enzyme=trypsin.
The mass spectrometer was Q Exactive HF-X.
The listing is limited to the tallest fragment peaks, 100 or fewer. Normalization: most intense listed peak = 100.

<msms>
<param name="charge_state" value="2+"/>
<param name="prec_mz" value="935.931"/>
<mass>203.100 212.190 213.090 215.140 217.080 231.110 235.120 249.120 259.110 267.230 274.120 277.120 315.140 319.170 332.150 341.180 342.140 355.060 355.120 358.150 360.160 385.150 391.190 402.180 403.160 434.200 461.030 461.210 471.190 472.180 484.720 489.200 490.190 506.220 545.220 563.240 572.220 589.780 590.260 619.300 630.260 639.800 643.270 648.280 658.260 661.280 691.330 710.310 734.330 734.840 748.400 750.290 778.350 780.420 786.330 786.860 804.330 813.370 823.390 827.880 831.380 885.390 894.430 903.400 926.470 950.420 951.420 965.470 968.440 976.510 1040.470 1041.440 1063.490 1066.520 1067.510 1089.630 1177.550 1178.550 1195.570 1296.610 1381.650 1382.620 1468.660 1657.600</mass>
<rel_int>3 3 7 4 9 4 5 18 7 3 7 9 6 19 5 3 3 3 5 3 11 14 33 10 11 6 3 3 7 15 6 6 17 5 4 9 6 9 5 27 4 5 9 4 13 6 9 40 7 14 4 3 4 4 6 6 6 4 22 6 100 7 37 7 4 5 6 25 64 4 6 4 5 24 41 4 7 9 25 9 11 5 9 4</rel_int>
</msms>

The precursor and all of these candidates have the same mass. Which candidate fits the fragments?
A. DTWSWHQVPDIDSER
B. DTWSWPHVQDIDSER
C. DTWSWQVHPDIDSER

Option C, DTWSWQVHPDIDSER.

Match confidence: strong
Ion assignments: 391.190: y3; 506.220: y4; 619.300: y5; 734.330: y6; 831.380: y7; 968.440: y8; 484.720: y8 2+; 1067.510: y9; 1195.570: y10; 1381.650: y11; 691.330: y11 2+; 1468.660: y12; 734.840: y12 2+; 827.880: y13 2+; 217.080: b2; 403.160: b3; 490.190: b4; 804.330: b6; 903.400: b7; 1040.470: b8; 489.200: y4-NH3; 813.370: y7-H2O; 950.420: y8-H2O; 951.420: y8-NH3; 1177.550: y10-H2O; 1178.550: y10-NH3; 589.780: y10-NH3 2+; 385.150: b3-H2O; 472.180: b4-H2O; 658.260: b5-H2O; 786.330: b6-H2O; 885.390: b7-H2O; 235.120: internal HP; 274.120: internal WS